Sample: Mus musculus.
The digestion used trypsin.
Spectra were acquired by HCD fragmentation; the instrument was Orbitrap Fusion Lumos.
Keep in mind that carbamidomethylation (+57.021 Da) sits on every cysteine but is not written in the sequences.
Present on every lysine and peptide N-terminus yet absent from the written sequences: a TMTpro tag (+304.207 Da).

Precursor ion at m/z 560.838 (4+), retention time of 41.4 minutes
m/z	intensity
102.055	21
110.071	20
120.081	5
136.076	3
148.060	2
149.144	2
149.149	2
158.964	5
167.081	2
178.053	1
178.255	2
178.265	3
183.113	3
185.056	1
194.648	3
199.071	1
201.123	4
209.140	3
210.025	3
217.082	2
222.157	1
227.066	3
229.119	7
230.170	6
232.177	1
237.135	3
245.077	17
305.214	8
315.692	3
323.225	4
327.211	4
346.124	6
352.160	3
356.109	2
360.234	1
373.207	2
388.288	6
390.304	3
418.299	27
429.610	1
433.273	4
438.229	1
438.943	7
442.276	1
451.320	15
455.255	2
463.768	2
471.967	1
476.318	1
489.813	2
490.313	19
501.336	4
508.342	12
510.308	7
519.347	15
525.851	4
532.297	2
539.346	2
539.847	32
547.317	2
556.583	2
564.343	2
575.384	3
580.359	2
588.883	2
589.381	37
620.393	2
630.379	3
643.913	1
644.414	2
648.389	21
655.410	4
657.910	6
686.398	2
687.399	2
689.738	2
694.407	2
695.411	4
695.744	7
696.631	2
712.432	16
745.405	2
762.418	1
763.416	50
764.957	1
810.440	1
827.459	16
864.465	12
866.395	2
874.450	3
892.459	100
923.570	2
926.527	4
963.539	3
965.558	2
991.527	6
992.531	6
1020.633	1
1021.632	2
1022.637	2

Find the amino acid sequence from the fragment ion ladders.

With m/z 560.838 and charge 4+, the precursor has a neutral mass of 2239.323 Da.

y fragments, read from the C-terminus, starting with one water and one proton (19.018):
y1 451.320: +432.302 = K(+304.21)
y2 508.342: +57.022 = G
y3 655.410: +147.068 = F
y4 712.432: +57.022 = G
y5 827.459: +115.027 = a mass that would fit D
y6 926.527: +99.068 = V
How far from the last y ion to MH+? 1313.80 = an unassigned stretch

b series read N-terminus first; origin at a proton (1.007):
b1 433.273: +432.266 = Q with the terminal +304.21
b2 547.317: +114.044 = N

Between the cleavages of b 547.317 and y 926.527, by the precursor mass: 767.49 = an unassigned stretch

The steps fix QN<767.49>V<115.027>GFGK, where a mass stands for residues that they leave open.

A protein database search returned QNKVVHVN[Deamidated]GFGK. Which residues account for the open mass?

767.49 = K[TMTpro]VVH (calculated 767.498)
115.027 = N[Deamidated] (calculated 115.027)
Whole peptide: calculated 2239.326 Da, measured 2239.323.

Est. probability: 99%
What each peak is: y1 at 451.32, y2 at 508.34, y3 at 655.41, y4 at 712.43, y5 at 827.46, y6 at 926.53, y6(2+) at 463.77, y7(2+) at 532.30, b1 at 433.27, b2 at 547.32, b3(2+) at 490.31, b4(2+) at 539.85, b5(2+) at 589.38, b6(2+) at 657.91, b6(3+) at 438.94, b7(3+) at 471.97, b8(2+) at 764.96, b8(3+) at 510.31, y4-NH3 at 695.41, y6-NH3(2+) at 455.26, precursor-NH3(4+) at 556.58, int. HVN[Deamidated] at 352.16, immonium H at 110.07, immonium F at 120.08, whole tag at 305.21